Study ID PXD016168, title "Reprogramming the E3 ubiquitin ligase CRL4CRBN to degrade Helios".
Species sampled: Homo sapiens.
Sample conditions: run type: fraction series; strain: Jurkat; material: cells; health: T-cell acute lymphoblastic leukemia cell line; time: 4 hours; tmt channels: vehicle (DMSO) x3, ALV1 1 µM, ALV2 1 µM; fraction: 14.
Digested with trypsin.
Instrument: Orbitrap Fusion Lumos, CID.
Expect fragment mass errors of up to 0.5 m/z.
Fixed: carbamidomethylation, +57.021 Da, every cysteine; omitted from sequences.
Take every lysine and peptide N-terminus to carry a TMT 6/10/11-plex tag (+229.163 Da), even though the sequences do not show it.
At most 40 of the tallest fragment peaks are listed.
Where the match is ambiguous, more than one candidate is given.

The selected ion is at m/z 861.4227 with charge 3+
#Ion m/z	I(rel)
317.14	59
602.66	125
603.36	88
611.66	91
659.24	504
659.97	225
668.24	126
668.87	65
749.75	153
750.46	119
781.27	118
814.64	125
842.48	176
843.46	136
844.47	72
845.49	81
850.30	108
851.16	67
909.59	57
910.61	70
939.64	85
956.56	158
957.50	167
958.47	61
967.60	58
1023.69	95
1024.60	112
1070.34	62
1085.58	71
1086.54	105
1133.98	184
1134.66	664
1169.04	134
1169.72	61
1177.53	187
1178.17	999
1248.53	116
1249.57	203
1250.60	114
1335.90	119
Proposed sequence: IFQGSFGGPTLYENPHYQSPN
Match confidence: 0.90
Modified residues: only the fixed ones
Calculated monoisotopic mass: 2581.2440 Da
Precursor mass error: +0.9 ppm
Intensity explained: 36%
Backbone bonds with an ion: 9 of 20
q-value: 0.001
Order taken from the database: I1-F6, P9-T10, P15-Q18, P20-N21
Labelled peaks: 317.14 [y3], 602.66 [b10-H2O 2+], 611.66 [b10 2+], 659.24 [b11-H2O 2+], 668.24 [b11 2+], 749.75 [b12 2+], 842.48 [y7], 909.59 [b6], 910.61 [b15-H2O 2+], 939.64 [y8-NH3], 956.56 [y8], 1023.69 [b8], 1085.58 [y9], 1133.98 [b18 2+], 1177.53 [b19 2+], 1248.53 [y10]